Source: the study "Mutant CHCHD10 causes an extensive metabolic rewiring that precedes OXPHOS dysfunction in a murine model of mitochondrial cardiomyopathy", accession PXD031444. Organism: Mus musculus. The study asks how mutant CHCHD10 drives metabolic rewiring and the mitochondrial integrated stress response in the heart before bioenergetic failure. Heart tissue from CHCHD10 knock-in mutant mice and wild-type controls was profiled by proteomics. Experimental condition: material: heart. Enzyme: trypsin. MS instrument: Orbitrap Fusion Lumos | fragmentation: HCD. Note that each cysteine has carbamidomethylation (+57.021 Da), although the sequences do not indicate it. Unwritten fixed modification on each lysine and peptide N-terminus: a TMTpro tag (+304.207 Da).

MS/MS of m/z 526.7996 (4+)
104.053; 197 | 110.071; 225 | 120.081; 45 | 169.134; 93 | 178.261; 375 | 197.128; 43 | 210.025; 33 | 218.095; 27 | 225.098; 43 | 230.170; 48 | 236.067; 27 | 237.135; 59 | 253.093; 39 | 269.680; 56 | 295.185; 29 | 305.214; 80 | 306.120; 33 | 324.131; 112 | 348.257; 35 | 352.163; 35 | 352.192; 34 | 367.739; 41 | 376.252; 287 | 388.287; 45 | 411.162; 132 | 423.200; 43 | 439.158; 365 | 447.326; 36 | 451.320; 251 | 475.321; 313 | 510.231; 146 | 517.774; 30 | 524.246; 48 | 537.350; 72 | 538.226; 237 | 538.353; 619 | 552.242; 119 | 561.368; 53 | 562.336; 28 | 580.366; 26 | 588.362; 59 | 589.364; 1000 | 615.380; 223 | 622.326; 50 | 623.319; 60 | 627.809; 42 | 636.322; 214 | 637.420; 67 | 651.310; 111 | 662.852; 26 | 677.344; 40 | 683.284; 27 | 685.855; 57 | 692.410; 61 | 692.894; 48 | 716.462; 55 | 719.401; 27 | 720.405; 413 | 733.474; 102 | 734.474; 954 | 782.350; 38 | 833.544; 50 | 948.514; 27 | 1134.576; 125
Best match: AVNMLDADHVPVSK, firm
Modified residues: only the fixed ones | Theoretical neutral mass: 2103.1644 Da | Precursor mass error: +2.3 ppm | Protein: Plakophilin-2 (Pkp2, Q9CQ73) | Protein's organism: Mus musculus | Observed mass: 2103.169 Da | Residues whose order the peaks leave open: L5-D6, A7-D8
What each peak is:
  589.364 b3
  734.474 y4
  538.353 y2
  720.405 b4
  439.158 int. DADH
  475.321 b2
  376.252 b1
  451.320 y1
  110.071 imm(H)
  636.322 b9++
  104.053 imm(M)
  1134.576 b8
  324.131 int. ADH
  169.134 int. VP-CO
  305.214 whole tag
  637.420 y3
  692.410 a4
  237.135 int. HV
  685.855 b10++
  269.680 y2++
  716.462 y4-H2O
  561.368 a3
  833.544 y5
  692.894 y10++
  197.128 int. VP
  225.098 int. DH-CO
  423.200 int. ADHV
  627.809 b9-NH3++
  367.739 y4++
  677.344 b10-NH3++
  253.093 int. DH
  447.326 a2
  348.257 a1
  352.163 int. DHV
  948.514 b6